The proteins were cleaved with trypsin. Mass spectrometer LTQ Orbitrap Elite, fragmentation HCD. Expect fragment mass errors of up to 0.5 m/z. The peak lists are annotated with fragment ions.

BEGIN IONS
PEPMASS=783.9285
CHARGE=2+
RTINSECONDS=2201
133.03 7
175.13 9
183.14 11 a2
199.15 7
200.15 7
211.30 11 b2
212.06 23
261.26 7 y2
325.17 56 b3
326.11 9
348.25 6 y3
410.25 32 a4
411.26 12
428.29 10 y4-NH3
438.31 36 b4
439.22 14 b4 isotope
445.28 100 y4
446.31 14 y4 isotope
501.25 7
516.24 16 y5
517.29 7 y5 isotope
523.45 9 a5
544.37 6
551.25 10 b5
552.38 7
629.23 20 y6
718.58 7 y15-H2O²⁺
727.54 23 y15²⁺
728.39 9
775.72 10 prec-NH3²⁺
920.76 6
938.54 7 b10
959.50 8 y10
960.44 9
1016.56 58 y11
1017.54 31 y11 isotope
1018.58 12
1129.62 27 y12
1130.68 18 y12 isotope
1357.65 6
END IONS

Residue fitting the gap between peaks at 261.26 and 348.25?
A gap of 86.99 fits serine (S), residue mass 87.03.

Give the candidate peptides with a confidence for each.
IPNLIGGSADLAPSNK [secure, 99%]

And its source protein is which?
Transketolase (Ccel_3415, B8I1R8, Ruminiclostridium cellulolyticum), residues 370 to 385.

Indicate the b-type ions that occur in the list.
b2, b3, b4, b5 and b10.

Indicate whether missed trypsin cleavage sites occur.
No missed sites.

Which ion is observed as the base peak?
At m/z 445.28: y4, corresponding to the last 4 residues (PSNK), charge 1+.